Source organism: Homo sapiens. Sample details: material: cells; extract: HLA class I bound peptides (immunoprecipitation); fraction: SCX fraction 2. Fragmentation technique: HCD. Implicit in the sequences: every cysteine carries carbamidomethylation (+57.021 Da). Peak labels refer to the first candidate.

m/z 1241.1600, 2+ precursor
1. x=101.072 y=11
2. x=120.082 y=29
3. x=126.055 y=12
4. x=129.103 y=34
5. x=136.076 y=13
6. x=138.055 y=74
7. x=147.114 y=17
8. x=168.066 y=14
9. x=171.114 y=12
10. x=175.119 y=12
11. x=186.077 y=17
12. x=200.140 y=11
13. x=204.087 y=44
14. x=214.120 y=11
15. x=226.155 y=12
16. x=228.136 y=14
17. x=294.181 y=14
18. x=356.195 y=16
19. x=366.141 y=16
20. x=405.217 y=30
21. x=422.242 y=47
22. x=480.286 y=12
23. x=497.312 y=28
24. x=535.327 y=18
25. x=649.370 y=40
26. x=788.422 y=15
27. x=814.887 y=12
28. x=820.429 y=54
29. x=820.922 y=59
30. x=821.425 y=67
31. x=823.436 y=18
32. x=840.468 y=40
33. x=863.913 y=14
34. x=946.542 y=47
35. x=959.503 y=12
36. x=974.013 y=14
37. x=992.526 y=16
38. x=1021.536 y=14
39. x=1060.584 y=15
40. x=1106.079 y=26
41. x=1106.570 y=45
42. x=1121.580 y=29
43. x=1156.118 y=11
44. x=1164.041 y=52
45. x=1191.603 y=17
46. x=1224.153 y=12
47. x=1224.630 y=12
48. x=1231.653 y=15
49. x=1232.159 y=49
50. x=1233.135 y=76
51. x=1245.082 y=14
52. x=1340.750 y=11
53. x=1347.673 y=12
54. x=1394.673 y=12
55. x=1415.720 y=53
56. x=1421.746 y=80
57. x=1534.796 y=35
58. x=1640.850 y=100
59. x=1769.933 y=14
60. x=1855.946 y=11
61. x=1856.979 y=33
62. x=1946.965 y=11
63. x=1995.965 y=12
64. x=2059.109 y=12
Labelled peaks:
  101.072 imm. Q
  120.082 imm. F
  129.103 y1-H2O
  147.114 y1
  171.114 b2
  200.140 int NL-CO
  214.120 int VN
  226.155 int PK
  228.136 int NL
  294.181 y2
  356.195 int NLQ
  405.217 y3-NH3
  422.242 y3
  480.286 b5-NH3
  497.312 b5
  535.327 y4
  649.370 y5
  823.436 b9-NH3
  840.468 b9
  946.542 y8
  992.526 y18 2+
  1021.536 b20-NH3 2+
  1060.584 y9
  1106.079 y20 2+
  1231.653 parent-H2O 2+
  1232.159 parent-NH3 2+
  1415.720 y12
  1534.796 b15
  1640.850 y14
  1855.946 y17
  2059.109 b20
Peptide: GLVNLQSGAPKPEENPSLNIQFK as its M+1 isotope
Certainty: 90%
Chemical formula: C110H178N30O35 | Monoisotopic mass: 2479.3071 Da | Explained intensity: 47% | Bonds covered: 13 of 22 | Stretches of unproven order: G1-L2, N4-L5, S7-A9, P10-K11, P12-E14, P16-L18